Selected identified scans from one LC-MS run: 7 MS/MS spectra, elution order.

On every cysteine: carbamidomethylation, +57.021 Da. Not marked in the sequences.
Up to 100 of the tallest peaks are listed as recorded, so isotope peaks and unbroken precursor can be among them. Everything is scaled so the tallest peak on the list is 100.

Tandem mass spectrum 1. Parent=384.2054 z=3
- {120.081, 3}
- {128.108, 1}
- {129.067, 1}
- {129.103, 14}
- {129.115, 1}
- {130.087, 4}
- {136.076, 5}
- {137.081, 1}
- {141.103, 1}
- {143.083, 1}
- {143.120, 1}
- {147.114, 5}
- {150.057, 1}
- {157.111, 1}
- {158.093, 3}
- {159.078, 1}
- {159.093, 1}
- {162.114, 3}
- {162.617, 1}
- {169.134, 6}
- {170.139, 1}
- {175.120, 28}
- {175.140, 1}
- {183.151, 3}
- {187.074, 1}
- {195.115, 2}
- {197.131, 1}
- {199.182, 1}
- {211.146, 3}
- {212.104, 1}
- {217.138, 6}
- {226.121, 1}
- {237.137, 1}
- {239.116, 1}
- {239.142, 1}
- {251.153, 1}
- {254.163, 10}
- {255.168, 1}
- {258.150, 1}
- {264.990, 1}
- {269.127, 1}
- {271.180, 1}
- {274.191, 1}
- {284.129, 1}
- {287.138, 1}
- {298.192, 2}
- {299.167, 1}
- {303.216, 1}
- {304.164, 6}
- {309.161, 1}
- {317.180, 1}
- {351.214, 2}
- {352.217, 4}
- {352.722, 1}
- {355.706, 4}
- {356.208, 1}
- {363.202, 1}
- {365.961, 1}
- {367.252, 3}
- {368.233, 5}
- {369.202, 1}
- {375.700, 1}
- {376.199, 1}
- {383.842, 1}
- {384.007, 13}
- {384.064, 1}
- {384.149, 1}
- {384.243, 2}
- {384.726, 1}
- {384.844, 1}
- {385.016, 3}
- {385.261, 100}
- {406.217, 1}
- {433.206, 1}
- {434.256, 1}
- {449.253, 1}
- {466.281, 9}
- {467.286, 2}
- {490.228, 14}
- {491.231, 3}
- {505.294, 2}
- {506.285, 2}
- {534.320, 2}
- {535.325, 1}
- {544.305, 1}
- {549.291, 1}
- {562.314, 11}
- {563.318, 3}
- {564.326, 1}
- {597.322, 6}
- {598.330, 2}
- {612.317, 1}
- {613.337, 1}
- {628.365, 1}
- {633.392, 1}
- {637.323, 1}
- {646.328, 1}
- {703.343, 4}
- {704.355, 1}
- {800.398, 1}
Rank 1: RPPPGGVGEER
How sure: 0.99
Modified residues: none | Formula: C48H79N17O16 | Mass error: +4.6 ppm | Matched intensity: 28% | Observed mass: 1149.594 Da | Order taken from the database: R1-P2
Interpreted peaks: y1+ (175.120); y2+ (304.164); y3+ (433.206); y4+ (490.228); y6+ (646.328); y7+ (703.343); y8+ (800.398); b2+ (254.163); b3+ (351.214); b5+ (505.294); b6+ (562.314); y1-H2O+ (157.111); y1-NH3+ (158.093); y2-NH3+ (287.138); b2-NH3+ (237.137); b6-H2O+ (544.305); a1+ (129.115); a6+ (534.320); int PGG (212.104); int PPGG (309.161); b2+ 13C (255.168); y4+ 13C (491.231); a6+ 13C (535.325); b6+ 13C (563.318); b6+ 13C2 (564.326)

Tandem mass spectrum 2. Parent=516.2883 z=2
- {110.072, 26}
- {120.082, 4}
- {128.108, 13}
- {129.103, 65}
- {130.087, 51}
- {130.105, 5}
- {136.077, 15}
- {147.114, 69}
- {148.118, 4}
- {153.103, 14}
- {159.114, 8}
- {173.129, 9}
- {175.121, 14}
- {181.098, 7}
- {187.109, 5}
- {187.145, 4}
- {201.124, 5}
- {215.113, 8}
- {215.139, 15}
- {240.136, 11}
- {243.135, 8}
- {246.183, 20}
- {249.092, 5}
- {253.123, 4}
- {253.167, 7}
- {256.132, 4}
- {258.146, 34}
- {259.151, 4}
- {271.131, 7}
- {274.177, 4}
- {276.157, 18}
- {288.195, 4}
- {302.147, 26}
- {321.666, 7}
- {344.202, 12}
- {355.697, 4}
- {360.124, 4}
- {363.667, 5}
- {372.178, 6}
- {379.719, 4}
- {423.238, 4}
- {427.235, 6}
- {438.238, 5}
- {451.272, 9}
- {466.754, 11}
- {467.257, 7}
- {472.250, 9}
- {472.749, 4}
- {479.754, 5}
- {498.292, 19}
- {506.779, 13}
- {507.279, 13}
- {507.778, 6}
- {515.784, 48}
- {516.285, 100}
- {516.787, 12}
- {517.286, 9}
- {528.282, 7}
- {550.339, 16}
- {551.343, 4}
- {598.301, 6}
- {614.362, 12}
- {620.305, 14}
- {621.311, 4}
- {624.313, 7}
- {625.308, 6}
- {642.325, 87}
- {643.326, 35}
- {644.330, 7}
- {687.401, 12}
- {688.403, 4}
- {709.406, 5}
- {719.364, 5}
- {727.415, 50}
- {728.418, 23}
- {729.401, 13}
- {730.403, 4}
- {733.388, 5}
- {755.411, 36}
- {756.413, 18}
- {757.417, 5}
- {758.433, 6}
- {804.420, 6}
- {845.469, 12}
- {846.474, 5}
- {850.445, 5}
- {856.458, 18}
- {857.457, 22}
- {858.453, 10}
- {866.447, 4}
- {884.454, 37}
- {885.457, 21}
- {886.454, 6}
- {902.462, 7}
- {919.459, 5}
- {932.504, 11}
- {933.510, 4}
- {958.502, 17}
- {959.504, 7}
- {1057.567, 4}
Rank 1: VSSAHVYLR
How sure: 0.99
Modified residues: none | Formula: C46H74N14O13 | Mass error: +5.9 ppm | Matched intensity: 26% | Source protein: Coiled-coil domain-containing protein 25 (692794, Q2F6C5) | Observed mass: 1030.562 Da | Order taken from the database: Y7-L8
Interpreted peaks: y1+ (175.121); y3+ (451.272); y4+ (550.339); y5+ (687.401); y5++ (344.202); y6+ (758.433); y6++ (379.719); y7+ (845.469); y7++ (423.238); y8+ (932.504); y8++ (466.754); b2+ (187.109); b8+ (857.457); b3-H2O+ (256.132); a2+ (159.114); precursor-H2O++ (507.279); precursor++ (516.285); imm H (110.072); imm Y (136.077); y8++ 13C (467.257); precursor-H2O++ 13C (507.778); precursor++ 13C (516.787); precursor++ 13C2 (517.286); y4+ 13C (551.343); y5+ 13C (688.403); y7+ 13C (846.474); b8+ 13C (858.453); y8+ 13C (933.510)

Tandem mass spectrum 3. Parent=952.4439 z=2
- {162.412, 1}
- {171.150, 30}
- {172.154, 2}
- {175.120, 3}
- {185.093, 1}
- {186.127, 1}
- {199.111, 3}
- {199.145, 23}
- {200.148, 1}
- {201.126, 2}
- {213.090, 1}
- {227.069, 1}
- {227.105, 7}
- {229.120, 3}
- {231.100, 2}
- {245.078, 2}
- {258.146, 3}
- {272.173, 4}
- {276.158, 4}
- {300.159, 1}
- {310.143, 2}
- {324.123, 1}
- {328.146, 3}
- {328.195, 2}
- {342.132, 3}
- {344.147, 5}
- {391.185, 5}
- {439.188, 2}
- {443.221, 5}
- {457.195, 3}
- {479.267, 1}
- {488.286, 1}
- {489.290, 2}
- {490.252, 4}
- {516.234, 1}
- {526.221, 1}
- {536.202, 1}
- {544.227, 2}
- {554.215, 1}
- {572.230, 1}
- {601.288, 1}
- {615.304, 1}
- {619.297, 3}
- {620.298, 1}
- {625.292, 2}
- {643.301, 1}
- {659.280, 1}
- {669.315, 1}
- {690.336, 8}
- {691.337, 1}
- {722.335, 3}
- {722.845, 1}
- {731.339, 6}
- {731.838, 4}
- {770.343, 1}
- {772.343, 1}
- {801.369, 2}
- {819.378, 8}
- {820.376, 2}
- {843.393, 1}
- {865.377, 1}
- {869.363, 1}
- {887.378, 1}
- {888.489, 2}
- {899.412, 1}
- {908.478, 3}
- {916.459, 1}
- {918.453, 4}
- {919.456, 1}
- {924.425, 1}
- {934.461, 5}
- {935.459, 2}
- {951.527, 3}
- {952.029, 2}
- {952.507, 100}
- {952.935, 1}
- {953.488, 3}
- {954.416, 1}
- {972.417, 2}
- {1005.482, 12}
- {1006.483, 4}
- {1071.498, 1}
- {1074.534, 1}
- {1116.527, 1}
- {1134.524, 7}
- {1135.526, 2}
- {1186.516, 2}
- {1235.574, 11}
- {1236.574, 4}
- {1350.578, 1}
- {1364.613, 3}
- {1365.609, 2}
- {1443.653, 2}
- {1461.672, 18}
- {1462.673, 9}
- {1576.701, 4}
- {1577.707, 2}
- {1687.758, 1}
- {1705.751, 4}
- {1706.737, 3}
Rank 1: VVEDPETESVEAEVDEK
How sure: 0.99
Modified residues: none | Formula: C79H126N18O36 | Mass error: +7.9 ppm | Matched intensity: 58% | Source protein: DNA-(apurinic or apyrimidinic site) endonuclease (101739740, A0A8R1WKP2) | Observed mass: 1902.873 Da | Order taken from the database: E16-K17
Interpreted peaks: y2+ (276.158); y3+ (391.185); y4+ (490.252); y5+ (619.297); y6+ (690.336); y7+ (819.378); y8+ (918.453); y9+ (1005.482); y10+ (1134.524); y11+ (1235.574); y12+ (1364.613); y13+ (1461.672); y13++ (731.339); y14+ (1576.701); y15+ (1705.751); b2+ (199.145); b4+ (443.221); b6+ (669.315); b8+ (899.412); y2-H2O+ (258.146); y5-H2O+ (601.288); y7-H2O+ (801.369); y13-H2O+ (1443.653); y13-H2O++ (722.335); a2+ (171.150); int DP-CO (185.093); int PE-CO (199.111); int VE-CO (201.126); int DP (213.090); int ED-H2O (227.069); int PE (227.105); int VE (229.120); int ET (231.100); int ED (245.078); int VEA (300.159); int EDP-H2O (324.123); int EDP (342.132); int VED (344.147); int PETE (457.195); int PETES (544.227); int PETESV (643.301); a2+ 13C (172.154); b2+ 13C (200.148); y5+ 13C (620.298); y6+ 13C (691.337); y13++ 13C (731.838); y7+ 13C (820.376); y8+ 13C (919.456); y9+ 13C (1006.483); y10+ 13C (1135.526); y11+ 13C (1236.574); y12+ 13C (1365.609); y13+ 13C (1462.673); y14+ 13C (1577.707)

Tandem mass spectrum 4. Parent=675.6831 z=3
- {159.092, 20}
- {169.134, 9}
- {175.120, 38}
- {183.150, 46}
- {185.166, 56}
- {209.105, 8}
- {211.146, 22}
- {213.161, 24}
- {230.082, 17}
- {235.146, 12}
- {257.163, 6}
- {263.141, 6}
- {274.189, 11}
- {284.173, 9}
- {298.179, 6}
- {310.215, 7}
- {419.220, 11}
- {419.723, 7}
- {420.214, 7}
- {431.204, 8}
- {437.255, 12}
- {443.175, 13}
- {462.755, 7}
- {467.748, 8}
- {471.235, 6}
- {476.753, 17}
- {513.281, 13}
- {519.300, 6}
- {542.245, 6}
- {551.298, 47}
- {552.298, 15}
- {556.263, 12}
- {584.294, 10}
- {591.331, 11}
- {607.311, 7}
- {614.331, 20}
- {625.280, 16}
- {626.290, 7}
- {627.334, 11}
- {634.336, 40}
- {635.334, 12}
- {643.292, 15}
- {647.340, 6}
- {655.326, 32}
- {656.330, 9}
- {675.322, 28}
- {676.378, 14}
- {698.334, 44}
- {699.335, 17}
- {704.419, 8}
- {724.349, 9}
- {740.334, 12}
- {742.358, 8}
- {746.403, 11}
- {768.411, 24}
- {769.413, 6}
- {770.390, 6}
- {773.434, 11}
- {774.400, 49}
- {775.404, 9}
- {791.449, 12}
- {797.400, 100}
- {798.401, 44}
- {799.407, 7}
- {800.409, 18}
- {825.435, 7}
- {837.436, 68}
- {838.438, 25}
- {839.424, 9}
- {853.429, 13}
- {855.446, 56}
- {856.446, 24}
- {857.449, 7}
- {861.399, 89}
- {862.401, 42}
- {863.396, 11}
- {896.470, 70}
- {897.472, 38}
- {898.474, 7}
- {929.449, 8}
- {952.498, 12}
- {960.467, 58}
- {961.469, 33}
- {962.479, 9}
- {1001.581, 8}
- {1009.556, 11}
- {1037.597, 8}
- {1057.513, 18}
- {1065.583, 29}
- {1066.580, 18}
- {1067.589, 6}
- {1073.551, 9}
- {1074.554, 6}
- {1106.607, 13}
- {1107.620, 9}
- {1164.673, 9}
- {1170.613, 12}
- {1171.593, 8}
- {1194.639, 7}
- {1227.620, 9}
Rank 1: IVSM[Oxidation]HALSPIVYM[Oxidation]NYVR
How sure: 0.99
Modified residues: oxidation on M4 and oxidation on M13 | Formula: C91H145N23O25S2 | Mass error: +2.5 ppm | Matched intensity: 75% | Source protein: Egg-specific protein (693022, Q17219) | Observed mass: 2024.027 Da | Order taken from the database: I1-V2, S3-H5
Interpreted peaks: y1+ (175.120); y2+ (274.189); y3+ (437.255); y4+ (551.298); y5+ (698.334); y6+ (861.399); y6++ (431.204); y7+ (960.467); y8+ (1073.551); y9+ (1170.613); b2+ (213.161); b5+ (584.294); b6+ (655.326); b7+ (768.411); b8+ (855.446); b9+ (952.498); b9++ (476.753); b10+ (1065.583); y2-NH3+ (257.163); y5-CH4SO+ (634.336); y6-CH4SO+ (797.400); y7-CH4SO+ (896.470); y8-CH4SO+ (1009.556); y9-CH4SO+ (1106.607); b6-CH4SO+ (591.331); b7-CH4SO+ (704.419); b8-CH4SO+ (791.449); b8-H2O+ (837.436); b8-H2O++ (419.220); b9-H2O++ (467.748); b10-CH4SO+ (1001.581); a2+ (185.166); a6+ (627.334); int PI-CO (183.150); int HA (209.105); int PI (211.146); int VY-CO (235.146); int VY (263.141); int LSP (298.179); int PIV (310.215); int SM[Oxidation]HA (443.175); b8-H2O++ 13C (419.723); y4+ 13C (552.298); y5-CH4SO+ 13C (635.334); b6+ 13C (656.330); y5+ 13C (699.335); b7+ 13C (769.413); y6-CH4SO+ 13C (798.401); y6-CH4SO+ 13C2 (799.407); b8-H2O+ 13C (838.438); b8+ 13C (856.446); b8+ 13C2 (857.449); y6+ 13C (862.401); y7-CH4SO+ 13C (897.472); y7-CH4SO+ 13C2 (898.474); y7+ 13C (961.469); y7+ 13C2 (962.479); b10+ 13C (1066.580); b10+ 13C2 (1067.589); y8+ 13C (1074.554); y9-CH4SO+ 13C (1107.620)
Further peaks fit a co-eluting peptide: VAYHFGVPVGAEWTGTAHK, charge 3, m/z 676.35; its peaks: y2+ (284.173); b4+ (471.235); y5+ (513.281); y6+ (614.331); b7+ (774.400); y7+ (800.409); y8+ (929.449); y10+ (1057.513); b12+ (1227.620)

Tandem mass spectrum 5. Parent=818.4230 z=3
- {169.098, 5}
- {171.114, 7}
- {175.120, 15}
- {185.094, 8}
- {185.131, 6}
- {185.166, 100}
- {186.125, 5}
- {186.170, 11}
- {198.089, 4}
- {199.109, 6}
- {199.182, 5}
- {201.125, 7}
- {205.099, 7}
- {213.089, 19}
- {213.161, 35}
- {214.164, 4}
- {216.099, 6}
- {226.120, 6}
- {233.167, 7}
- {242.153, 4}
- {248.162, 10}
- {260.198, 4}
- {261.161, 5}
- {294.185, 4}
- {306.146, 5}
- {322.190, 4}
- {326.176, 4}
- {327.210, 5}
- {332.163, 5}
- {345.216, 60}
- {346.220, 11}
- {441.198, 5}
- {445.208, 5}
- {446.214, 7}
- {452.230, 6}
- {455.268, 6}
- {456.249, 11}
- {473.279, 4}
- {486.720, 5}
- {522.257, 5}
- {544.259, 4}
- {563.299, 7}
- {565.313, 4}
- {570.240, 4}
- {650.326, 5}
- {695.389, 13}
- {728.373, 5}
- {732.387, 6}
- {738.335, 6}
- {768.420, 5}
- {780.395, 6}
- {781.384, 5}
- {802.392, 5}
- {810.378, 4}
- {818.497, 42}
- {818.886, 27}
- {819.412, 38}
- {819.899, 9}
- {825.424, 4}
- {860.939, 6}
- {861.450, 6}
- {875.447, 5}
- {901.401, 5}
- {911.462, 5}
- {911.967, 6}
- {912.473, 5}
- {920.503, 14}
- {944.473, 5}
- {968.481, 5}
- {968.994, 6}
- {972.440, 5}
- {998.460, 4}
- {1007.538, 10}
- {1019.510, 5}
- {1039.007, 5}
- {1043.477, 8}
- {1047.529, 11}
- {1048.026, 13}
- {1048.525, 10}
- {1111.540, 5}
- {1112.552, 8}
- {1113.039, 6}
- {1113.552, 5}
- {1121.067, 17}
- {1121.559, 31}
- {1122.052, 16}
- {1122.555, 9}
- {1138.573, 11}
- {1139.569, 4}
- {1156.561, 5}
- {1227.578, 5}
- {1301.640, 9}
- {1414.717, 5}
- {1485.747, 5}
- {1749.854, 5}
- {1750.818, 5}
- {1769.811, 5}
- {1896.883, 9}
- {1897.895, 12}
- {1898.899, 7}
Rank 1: VIFGTNTADTTREQWFLQPTK
How sure: 0.99
Modified residues: none | Formula: C111H169N29O34 | Mass error: +3.5 ppm | Matched intensity: 47% | Source protein: Low molecular mass lipoprotein 4 (LP4, Q00801) | Observed mass: 2452.247 Da | Order taken from the database: V1-I2, G4-T5, D9-T11, R12-L17, T20-K21
Interpreted peaks: y2+ (248.162); y3+ (345.216); y4+ (473.279); y13++ (825.424); y14++ (860.939); y15++ (911.462); y16++ (968.481); y18++ (1047.529); y19++ (1121.067); b2+ (213.161); b11+ (1121.559); y3-H2O+ (327.210); y4-H2O+ (455.268); y4-NH3+ (456.249); y18-NH3++ (1039.007); y19-NH3++ (1112.552); a2+ (185.166); int PT-CO (171.114); int TN-H2O (198.089); int PT (199.109); int FG (205.099); int TN (216.099); int QP (226.120); int IF-CO (233.167); int LQ (242.153); int IF (261.161); int FGT (306.146); a2+ 13C (186.170); b2+ 13C (214.164); y3+ 13C (346.220); y15++ 13C (911.967); y15++ 13C2 (912.473); y18++ 13C (1048.026); y18++ 13C2 (1048.525); b11+ 13C (1122.555)

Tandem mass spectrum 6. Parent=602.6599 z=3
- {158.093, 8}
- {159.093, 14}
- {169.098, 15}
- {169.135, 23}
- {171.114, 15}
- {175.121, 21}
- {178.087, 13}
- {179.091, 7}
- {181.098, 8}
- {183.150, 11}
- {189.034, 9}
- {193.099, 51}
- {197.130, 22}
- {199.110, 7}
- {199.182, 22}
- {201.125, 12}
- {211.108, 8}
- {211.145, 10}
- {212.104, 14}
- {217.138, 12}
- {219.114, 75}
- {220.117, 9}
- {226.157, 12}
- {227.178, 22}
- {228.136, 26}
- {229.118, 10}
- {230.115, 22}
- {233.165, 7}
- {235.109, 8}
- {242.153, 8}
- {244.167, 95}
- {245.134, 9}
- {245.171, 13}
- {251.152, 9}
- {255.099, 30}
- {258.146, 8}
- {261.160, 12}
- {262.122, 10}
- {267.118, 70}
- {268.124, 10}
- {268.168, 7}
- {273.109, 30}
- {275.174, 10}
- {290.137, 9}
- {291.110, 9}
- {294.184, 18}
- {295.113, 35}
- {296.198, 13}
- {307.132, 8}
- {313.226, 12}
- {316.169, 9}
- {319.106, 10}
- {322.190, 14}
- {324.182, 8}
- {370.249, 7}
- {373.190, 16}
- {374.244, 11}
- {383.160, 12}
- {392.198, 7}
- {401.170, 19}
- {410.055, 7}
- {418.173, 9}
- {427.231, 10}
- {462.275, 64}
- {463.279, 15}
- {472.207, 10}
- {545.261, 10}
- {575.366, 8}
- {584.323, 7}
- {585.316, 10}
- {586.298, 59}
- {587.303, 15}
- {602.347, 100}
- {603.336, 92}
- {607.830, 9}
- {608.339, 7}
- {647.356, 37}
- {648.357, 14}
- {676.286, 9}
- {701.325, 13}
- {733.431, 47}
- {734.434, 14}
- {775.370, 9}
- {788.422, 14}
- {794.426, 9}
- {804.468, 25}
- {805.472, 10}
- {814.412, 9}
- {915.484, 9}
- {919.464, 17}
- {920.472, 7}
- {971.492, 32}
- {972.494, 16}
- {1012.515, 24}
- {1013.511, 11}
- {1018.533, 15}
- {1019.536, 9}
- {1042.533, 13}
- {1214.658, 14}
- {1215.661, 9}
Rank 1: YMILAPVVMTAEKDPK
How sure: 0.90
Modified residues: none | Formula: C82H136N18O23S2 | Mass error: +6.2 ppm | Matched intensity: 18% | Observed mass: 1804.958 Da | Order taken from the database: Y1-M2, I3-A5, P6-V7, T10-D14, P15-K16
Interpreted peaks: y2+ (244.167); y7+ (788.422); y8+ (919.464); y9+ (1018.533); y11+ (1214.658); y11++ (607.830); b2+ (295.113); y2-H2O+ (226.157); a2+ (267.118); y2+ 13C (245.171); a2+ 13C (268.124); y8+ 13C (920.472); y9+ 13C (1019.536); y11+ 13C (1215.661)

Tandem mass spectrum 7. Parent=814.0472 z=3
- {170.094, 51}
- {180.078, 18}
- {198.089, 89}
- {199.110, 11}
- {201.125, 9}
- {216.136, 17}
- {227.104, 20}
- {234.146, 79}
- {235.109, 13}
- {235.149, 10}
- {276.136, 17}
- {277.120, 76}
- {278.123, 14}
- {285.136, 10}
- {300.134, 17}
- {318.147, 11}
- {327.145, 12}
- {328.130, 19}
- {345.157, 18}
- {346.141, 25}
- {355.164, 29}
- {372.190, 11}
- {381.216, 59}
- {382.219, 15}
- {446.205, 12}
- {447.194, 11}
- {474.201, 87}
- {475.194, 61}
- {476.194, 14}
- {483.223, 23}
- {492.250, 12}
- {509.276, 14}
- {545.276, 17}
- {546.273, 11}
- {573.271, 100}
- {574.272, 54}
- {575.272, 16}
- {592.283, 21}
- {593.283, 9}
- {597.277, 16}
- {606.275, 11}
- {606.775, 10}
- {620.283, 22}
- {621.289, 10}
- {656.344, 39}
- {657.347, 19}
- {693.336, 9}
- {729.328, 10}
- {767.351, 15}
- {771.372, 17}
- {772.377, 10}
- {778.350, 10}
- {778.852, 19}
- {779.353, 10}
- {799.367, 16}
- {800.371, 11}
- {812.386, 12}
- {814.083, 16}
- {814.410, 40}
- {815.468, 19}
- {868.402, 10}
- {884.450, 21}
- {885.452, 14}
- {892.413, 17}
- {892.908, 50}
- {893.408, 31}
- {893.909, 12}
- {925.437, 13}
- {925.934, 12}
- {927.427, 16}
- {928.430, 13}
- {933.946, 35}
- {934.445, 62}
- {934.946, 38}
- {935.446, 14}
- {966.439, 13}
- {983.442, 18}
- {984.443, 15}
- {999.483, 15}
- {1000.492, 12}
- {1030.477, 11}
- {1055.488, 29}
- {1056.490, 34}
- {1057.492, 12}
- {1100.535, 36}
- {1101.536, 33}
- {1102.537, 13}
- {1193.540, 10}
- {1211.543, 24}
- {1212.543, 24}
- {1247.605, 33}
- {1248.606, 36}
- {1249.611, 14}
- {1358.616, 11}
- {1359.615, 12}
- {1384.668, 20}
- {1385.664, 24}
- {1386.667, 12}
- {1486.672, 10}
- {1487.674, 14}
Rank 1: [Gln->pyro-Glu]-QSFEVPEQQHFTDLDFQFSK
How sure: 0.99
Modified residues: cyclisation to pyroglutamate on the N-terminus | Formula: C112H154N26O36 | Mass error: +7.3 ppm | Matched intensity: 51% | Source protein: Egg-specific protein (693022, Q17219) | Observed mass: 2439.120 Da | Order taken from the database: Q1-F3, P6-Q9, S19-K20
Interpreted peaks: y2+ (234.146); y3+ (381.216); y4+ (509.276); y5+ (656.344); y6+ (771.372); y7+ (884.450); y8+ (999.483); y9+ (1100.535); y10+ (1247.605); y11+ (1384.668); y15++ (933.946); b3+ (346.141); b4+ (475.194); b10+ (1193.540); b10++ (597.277); b13++ (778.852); b15++ (892.908); b16++ (966.439); b17++ (1030.477); y2-H2O+ (216.136); y4-NH3+ (492.250); y13-NH3++ (812.386); y15-NH3++ (925.437); b3-H2O+ (328.130); a3+ (318.147); a4+ (447.194); int PEQ (355.164); int PEQQ (483.223); int PEQQH (620.283); int PEQQHF (767.351); y2+ 13C (235.149); y3+ 13C (382.219); b4+ 13C (476.194); int PEQQH 13C (621.289); y5+ 13C (657.347); y6+ 13C (772.377); b13++ 13C (779.353); y7+ 13C (885.452); b15++ 13C (893.408); b15++ 13C2 (893.909); y15-NH3++ 13C (925.934); y15++ 13C (934.445); y15++ 13C2 (934.946); y15++ 13C3 (935.446); y8+ 13C (1000.492); y9+ 13C (1101.536); y9+ 13C2 (1102.537); y10+ 13C (1248.606); y10+ 13C2 (1249.611); y11+ 13C (1385.664); y11+ 13C2 (1386.667)

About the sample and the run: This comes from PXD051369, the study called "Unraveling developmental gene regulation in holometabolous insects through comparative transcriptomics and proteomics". Sampled organism(s): Bombyx mori. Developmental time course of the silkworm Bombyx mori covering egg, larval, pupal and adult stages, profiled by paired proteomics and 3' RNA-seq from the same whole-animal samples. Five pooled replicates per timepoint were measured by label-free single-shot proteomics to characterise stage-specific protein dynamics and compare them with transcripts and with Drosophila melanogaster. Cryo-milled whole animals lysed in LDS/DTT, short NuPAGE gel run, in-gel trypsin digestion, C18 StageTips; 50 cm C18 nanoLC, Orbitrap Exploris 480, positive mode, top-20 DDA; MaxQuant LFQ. Sample details: material: whole animal; time: egg, freshly laid (white); stage: egg. The sample was digested using trypsin. The instrument was Orbitrap Exploris 480, and the fragmentation method was HCD.